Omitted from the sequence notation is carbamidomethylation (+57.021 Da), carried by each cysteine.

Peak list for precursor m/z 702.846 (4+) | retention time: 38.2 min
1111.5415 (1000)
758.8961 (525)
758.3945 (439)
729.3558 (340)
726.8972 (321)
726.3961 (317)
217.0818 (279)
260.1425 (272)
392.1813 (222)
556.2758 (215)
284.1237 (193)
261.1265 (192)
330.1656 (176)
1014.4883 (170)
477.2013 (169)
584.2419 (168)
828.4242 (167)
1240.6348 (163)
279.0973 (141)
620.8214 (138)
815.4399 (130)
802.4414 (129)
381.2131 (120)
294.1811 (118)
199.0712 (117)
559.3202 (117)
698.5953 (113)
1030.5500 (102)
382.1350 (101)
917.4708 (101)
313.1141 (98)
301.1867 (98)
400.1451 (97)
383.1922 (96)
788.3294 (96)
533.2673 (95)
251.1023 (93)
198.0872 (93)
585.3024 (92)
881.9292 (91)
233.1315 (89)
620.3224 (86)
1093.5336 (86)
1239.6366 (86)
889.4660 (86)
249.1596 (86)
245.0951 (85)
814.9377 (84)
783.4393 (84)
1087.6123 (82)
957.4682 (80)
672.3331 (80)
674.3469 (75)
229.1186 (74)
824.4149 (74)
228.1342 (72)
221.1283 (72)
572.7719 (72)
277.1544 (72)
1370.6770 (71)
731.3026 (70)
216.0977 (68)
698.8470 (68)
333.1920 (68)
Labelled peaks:
ion	m/z
b(2)-18	198.09
b(2)-17	199.07
b(2)	216.10
ID internal	229.12
DY-28 internal	251.10
MK internal	260.14
y(2)-17	277.15
DY internal	279.10
PGE internal	284.12
y(2)	294.18
b(4)-17	313.11
FGK internal	333.19
y(3)	381.21
PGEV internal	383.19
IDY internal	392.18
b(5)-17	400.15
y(11)(2+)	556.28
b(12)-18(2+)	572.77
b(7)-18	584.24
y(5)	585.30
y(12)(2+)	620.32
y(6)	672.33
prec-17(4+)	698.60
prec-17(4+) M+1	698.85
y(7)	729.36
b(9)-18	788.33
y(8)	828.42
y(9)	957.47
y(10)	1014.49
y(11)-18	1093.53
y(11)	1111.54
y(12)	1239.64
y(13)	1370.68
Best candidate: QSGGSGQFGKIDYIMKPGEVGSGFSFK (99%)
Modified residues: none; Elemental formula: C126H190N32O39S; Share of listed intensity explained: 52%; Backbone bonds with an ion: 12 of 26; Protein match: Elongation factor G (fusA, B6ENH1); Residues: 496-522; Species: Aliivibrio salmonicida
Looks chimeric with: SELM(+15.99)IPM(+15.99)AGLIDKDAELAR [z=3] - b(2) 217.08, b(3) 330.17, b(4) 477.20, y(5) 559.32, y(6) 674.35, y(7) 802.44, y(8) 917.47, y(9) 1030.55

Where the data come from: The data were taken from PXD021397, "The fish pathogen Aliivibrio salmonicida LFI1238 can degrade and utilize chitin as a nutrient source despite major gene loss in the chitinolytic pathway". Organism(s): Aliivibrio salmonicida LFI1238. Cultures in minimal medium with 1% beta-chitin harvested at mid-exponential phase; supernatant, pellet and chitin-bound fractions; BugBuster lysis, TCA precipitation, short SDS-gel cleanup, in-gel trypsin digestion, C18 ZipTip; label-free LC-MS/MS on Q Exactive. The sample: strain: LFI1238; medium: minimal medium with 1% beta-chitin as sole carbon source; time: mid-exponential phase. Enzyme used for proteolysis: trypsin. Fragmentation was carried out by HCD, with Q Exactive as the instrument.